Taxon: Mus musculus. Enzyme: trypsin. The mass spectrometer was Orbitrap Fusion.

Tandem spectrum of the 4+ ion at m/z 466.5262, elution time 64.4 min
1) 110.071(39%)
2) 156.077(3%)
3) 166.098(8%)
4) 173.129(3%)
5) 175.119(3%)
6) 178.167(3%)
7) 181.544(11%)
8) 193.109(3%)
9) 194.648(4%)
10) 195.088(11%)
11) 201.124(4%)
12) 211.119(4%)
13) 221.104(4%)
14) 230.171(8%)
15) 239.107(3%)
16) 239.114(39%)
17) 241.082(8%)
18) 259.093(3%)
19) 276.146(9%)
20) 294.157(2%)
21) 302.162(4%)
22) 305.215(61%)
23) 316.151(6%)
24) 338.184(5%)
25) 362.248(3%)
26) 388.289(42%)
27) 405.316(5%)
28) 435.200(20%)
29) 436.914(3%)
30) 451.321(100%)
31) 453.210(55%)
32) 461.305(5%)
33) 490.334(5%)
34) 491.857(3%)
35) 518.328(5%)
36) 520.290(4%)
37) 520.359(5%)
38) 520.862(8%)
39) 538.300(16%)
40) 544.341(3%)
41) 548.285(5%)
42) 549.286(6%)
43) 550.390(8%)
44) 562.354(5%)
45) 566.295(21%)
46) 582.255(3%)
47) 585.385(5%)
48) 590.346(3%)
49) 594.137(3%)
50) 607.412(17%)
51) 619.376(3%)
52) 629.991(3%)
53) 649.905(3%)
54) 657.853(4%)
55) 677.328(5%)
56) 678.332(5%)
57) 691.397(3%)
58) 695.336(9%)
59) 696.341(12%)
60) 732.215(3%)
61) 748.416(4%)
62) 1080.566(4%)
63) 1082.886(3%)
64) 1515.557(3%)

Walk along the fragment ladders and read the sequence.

For precursor m/z 466.5262 and charge 4+: neutral mass 1862.076 Da.

With water plus a proton (19.018) as the starting point, the y ladder from the C-terminus reads:
y1 451.321: +432.303 = K(+304.21)
y2 550.390: +99.069 = V
y3 607.412: +57.022 = G
Mass difference, last y ion to MH+: 1255.67 = unidentified residues

Here is the b series, read from the N-terminus and starting from a proton (1.007):
b2 239.114: +238.107 = a gap (could be H + T, in either order)
b3 338.184: +99.070 = V
b4 453.210: +115.026 = D
b5 566.295: +113.085 = L/I
b6 695.336: +129.041 = E

Given the precursor mass, the b ion at 695.336 and the y ion at 607.412 break bonds that are 561.34 apart: a gap (could be E + K(+304.21), in either order)

Together the steps give <238.107>VDLE<561.34>GVK[+304.2071], with each open stretch written as its mass. Read L as L or I.

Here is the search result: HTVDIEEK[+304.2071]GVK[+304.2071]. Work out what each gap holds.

238.107 = HT (calculated 238.107)
561.34 = EK[+304.2071] (calculated 561.345)
The peptide's calculated mass is 1862.076 Da.

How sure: confident
Marked peaks: imm. H at 110.071, internal TV-CO at 173.129, internal TV at 201.124, a2 at 211.119, b2-H2O at 221.104, b2 at 239.114, internal EE-H2O at 241.082, internal EE at 259.093, intact tag at 305.215, internal TVD at 316.151, b3 at 338.184, b4-H2O at 435.200, y1 at 451.321, b4 at 453.210, internal K[+304.2071]G at 490.334, y4^2+ at 520.359, a5 at 538.300, internal EK[+304.2071]-H2O at 544.341, b5-H2O at 548.285, y2 at 550.390, internal EK[+304.2071] at 562.354, b5 at 566.295, y3 at 607.412, internal EK[+304.2071]G at 619.376, b6-H2O at 677.328, internal EEK[+304.2071] at 691.397, b6 at 695.336, internal EEK[+304.2071]G at 748.416